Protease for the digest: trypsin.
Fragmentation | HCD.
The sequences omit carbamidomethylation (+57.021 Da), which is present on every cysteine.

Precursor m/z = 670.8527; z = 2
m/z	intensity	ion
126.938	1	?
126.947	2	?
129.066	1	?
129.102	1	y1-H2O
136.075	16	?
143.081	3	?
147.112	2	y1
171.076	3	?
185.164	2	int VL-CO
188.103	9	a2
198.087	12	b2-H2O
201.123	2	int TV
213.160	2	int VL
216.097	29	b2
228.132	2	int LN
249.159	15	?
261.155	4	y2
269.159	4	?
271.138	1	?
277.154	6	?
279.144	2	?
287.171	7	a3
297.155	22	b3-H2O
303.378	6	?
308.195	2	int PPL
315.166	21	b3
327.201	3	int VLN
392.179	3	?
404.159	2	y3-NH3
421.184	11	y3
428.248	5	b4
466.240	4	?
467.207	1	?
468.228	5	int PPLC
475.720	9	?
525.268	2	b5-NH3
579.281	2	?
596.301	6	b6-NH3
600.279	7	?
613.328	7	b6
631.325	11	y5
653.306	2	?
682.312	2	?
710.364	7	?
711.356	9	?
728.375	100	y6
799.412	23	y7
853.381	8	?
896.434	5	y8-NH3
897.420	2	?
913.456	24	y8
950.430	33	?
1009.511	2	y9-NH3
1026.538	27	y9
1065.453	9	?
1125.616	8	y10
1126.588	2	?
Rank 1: NTVLNAPPLCNK
Match probability: 0.99
Monoisotopic mass: 1339.6918 Da
Precursor error: -0.7 ppm
Precursor neutral mass: 1339.691 Da
Residues whose order the peaks leave open: N1-T2, P8-L9
Probable second peptide in the scan: YLDPGNTDFSGR [z=2] - b2 277.154, b3 392.179, y4 466.240, y6 682.312, y8 853.381, y9 950.430, y10 1065.453